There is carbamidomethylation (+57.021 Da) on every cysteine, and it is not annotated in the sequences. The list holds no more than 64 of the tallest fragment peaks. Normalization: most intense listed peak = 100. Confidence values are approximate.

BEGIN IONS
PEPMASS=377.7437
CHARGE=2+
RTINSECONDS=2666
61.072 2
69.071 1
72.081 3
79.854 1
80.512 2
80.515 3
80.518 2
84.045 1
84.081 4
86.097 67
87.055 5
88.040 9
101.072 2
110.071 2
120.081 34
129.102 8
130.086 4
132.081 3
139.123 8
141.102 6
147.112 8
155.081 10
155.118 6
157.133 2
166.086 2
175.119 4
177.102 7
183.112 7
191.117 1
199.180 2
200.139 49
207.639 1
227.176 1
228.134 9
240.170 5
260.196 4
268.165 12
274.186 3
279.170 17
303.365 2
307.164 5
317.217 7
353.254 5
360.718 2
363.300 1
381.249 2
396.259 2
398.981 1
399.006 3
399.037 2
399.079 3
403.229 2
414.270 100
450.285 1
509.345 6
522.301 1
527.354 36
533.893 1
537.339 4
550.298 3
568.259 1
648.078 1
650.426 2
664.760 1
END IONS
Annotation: y1 +K 147.112, y2 +I 260.196, y3 +G 317.217, y4 +P 414.270, y4²⁺ 207.639, y5 +I 527.354, b2 +NI 228.134, y1-H2O 129.102, y1-NH3 130.086, y4-H2O 396.259, a1 87.055, a2 200.139, internal PG 155.081, internal II-CO 199.180, internal II 227.176, internal IPG 268.165, internal IIPG 381.249, K-NH3 immonium 84.081, L/I immonium 86.097
Interpretation: NIIPGIK
P(correct): 99%
Monoisotopic mass: 753.4749 Da; Mass error: -2.7 ppm; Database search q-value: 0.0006; Protein: Fructose-bisphosphate aldolase (P53442); Observed mass: 753.473 Da

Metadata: Organism(s): Schistosoma mansoni. Conditions of this sample: material: esophageal fragment of adult worm; time: adult, 45 days after mouse infection. Digestion protease: trypsin. The instrument used was Q Exactive HF.